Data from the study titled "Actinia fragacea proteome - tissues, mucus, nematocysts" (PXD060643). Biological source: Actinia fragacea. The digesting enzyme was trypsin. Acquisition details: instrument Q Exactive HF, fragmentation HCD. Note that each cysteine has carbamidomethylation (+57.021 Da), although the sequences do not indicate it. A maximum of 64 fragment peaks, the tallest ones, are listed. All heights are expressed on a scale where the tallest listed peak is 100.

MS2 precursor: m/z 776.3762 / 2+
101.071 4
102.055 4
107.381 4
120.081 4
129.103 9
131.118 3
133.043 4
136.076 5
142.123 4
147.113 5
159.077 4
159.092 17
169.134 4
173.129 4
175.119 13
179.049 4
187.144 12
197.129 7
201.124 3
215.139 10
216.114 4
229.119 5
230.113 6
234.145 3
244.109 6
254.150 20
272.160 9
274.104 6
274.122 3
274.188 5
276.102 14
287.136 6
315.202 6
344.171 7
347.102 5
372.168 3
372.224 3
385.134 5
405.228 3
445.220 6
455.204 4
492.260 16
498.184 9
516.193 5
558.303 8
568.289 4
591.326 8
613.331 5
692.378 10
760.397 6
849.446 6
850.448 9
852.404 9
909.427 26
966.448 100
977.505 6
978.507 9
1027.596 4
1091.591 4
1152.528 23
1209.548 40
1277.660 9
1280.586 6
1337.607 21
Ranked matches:
1. LTGAGWGGCTVSMVR: firm, 99%
Mods: only the fixed ones
Precursor error: +2.9 ppm
Observed mass: 1550.738 Da
Assignments: {"y1": 175.119, "y2": 274.188, "y3": 405.228, "y4": 492.260, "y5": 591.326, "y6": 692.378, "y7": 852.404, "y8": 909.427, "y9": 966.448, "y10": 1152.528, "y11": 1209.548, "y12": 1280.586, "y13": 1337.607, "b2": 215.139, "b3": 272.160, "b2-H2O": 197.129, "b3-H2O": 254.150, "b6-H2O": 568.289, "a2": 187.144, "internal TG": 159.077, "internal TV-CO": 173.129, "internal TV": 201.124, "internal GW-CO": 216.114, "internal TGA": 230.113, "internal GW": 244.109, "internal TGAG": 287.136, "internal GAGW": 372.168, "immonium C(cam)": 133.043, "immonium W": 159.092}